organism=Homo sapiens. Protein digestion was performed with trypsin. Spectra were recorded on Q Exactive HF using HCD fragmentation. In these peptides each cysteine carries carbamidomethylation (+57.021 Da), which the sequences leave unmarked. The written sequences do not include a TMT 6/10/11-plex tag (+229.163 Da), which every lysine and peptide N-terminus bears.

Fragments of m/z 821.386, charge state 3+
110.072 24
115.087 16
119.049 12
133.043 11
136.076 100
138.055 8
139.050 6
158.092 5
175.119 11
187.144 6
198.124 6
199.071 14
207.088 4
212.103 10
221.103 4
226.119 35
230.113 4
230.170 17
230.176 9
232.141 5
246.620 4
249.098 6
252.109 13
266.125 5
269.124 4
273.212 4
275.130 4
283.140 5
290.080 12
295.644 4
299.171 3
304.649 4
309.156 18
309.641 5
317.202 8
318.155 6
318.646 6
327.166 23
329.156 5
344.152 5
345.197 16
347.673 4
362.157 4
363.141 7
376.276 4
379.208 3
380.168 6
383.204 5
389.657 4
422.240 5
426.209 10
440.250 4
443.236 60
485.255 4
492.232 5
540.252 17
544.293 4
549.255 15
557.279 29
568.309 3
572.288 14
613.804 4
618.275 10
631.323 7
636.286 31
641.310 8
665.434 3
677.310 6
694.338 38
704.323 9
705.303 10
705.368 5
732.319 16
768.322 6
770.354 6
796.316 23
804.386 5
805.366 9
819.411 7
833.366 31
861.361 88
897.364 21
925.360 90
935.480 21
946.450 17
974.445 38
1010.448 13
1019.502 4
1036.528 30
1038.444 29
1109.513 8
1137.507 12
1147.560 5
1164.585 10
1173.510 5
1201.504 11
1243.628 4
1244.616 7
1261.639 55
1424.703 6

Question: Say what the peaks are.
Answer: 175.12 (y1) | 232.14 (y2) | 443.24 (y4) | 557.28 (y5) | 694.34 (y6) | 347.67 (y6++) | 935.48 (y8) | 1036.53 (y9) | 1164.59 (y10) | 1261.64 (y11) | 631.32 (y11++) | 1424.70 (y12) | 345.20 (b1) | 492.23 (b2) | 549.26 (b3) | 636.29 (b4) | 796.32 (b5) | 925.36 (b6) | 1038.44 (b7) | 1201.50 (b8) | 158.09 (y1-NH3) | 329.16 (y3-NH3) | 426.21 (y4-NH3) | 540.25 (y5-NH3) | 677.31 (y6-NH3) | 805.37 (y7-NH3) | 1019.50 (y9-NH3) | 1147.56 (y10-NH3) | 1243.63 (y11-H2O) | 1244.62 (y11-NH3) | 485.26 (b3-CH4SO) | 572.29 (b4-CH4SO) | 618.28 (b4-H2O) | 732.32 (b5-CH4SO) | 861.36 (b6-CH4SO) | 974.45 (b7-CH4SO) | 1137.51 (b8-CH4SO) | 317.20 (a1) | 768.32 (a5) | 897.36 (a6) | 1010.45 (a7) | 1173.51 (a8) | 198.12 (internal PQ-CO) | 212.10 (internal NP) | 226.12 (internal PQ) | 230.11 (internal QT) | 252.11 (internal HN) | 266.13 (internal QH) | 269.12 (internal PNG) | 290.08 (internal CE) | 309.16 (internal PQT-H2O) | 327.17 (internal PQT) | 379.21 (internal IQH) | 380.17 (internal QHN) | 440.25 (internal PQTI) | 568.31 (internal PQTIQ) | 705.37 (internal PQTIQH) | 110.07 (imm. H) | 133.04 (imm. C(cam)) | 136.08 (imm. Y) | 230.17 (intact tag)

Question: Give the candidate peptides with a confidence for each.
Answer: DM(+15.99)GSCEIYPQTIQHNPNGR (99%)

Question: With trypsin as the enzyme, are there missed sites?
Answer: None present.

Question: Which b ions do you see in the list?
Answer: b1, b2, b3, b4, b5, b6, b7 and b8.

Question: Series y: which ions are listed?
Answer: y1, y2, y4, y5, y6, y8, y9, y10, y11 and y12.

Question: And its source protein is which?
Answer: Coatomer subunit beta' (COPB2, P35606), residues 347 to 365.